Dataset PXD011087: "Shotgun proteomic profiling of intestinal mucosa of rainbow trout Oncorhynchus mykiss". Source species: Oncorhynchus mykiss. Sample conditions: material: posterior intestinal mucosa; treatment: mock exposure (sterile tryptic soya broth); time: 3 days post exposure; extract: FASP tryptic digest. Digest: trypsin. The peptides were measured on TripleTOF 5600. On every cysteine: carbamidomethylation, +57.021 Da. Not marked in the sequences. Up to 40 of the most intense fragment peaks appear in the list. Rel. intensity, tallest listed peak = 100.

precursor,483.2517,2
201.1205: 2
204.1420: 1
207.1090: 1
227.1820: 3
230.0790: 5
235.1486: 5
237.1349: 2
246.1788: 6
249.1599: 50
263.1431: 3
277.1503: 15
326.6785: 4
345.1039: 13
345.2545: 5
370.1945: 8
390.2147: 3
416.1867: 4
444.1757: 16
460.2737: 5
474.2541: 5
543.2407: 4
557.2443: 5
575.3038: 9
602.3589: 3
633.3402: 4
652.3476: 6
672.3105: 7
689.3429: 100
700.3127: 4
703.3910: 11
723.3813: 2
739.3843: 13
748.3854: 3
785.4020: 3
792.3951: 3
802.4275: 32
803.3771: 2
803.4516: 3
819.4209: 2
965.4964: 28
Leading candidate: YLNDDVVK
Estimated confidence: 99%
Mods: none
Chemical formula: C43H68N10O15
Calculated monoisotopic mass: 964.4866 Da
Bonds covered: 6 of 7
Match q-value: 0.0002
Precursor neutral mass: 964.489 Da
What each peak is: {"246.18": "y2 +VK", "345.25": "y3 +V", "460.27": "y4 +D", "575.30": "y5 +D", "689.34": "y6 +N", "802.43": "y7 +L", "277.15": "b2 +YL", "672.31": "y6-NH3", "785.40": "y7-NH3", "249.16": "a2", "474.25": "prec-H2O^2", "345.10": "internal-NDD"}